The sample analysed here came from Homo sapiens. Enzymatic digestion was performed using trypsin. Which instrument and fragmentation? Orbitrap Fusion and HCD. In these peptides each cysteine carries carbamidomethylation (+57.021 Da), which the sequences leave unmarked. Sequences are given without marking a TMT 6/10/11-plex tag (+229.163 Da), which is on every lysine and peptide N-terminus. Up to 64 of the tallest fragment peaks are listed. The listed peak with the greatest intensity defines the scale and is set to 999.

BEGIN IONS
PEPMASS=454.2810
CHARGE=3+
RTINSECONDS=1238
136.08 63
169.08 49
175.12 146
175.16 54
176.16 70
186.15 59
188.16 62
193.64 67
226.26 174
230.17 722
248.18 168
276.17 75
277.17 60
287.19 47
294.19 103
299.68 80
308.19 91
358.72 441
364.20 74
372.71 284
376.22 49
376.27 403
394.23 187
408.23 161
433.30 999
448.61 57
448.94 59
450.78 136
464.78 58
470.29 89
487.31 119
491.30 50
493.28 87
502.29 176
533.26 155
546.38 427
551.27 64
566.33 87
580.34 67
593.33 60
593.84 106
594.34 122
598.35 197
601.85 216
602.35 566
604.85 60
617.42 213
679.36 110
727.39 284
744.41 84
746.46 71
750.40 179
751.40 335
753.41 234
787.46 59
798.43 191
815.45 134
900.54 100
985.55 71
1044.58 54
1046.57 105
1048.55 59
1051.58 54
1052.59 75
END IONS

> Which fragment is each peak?
- y1, 376.27
- y2, 433.30
- y3, 546.38
- y4, 617.42
- y5, 746.46
- b1²⁺, 193.64
- b2, 487.31
- b3²⁺, 308.19
- b4, 744.41
- b4²⁺, 372.71
- b5, 815.45
- b5²⁺, 408.23
- b6²⁺, 464.78
- b7, 985.55
- b7²⁺, 493.28
- b2-NH3, 470.29
- b3-NH3, 598.35
- b3-NH3²⁺, 299.68
- b4-NH3, 727.39
- b4-NH3²⁺, 364.20
- b5-NH3, 798.43
- a5, 787.46
- precursor-NH3³⁺, 448.61
- whole tag, 230.17
- precursor-NH3³⁺+i, 448.94

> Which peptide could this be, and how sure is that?
RTQEALGK (99%)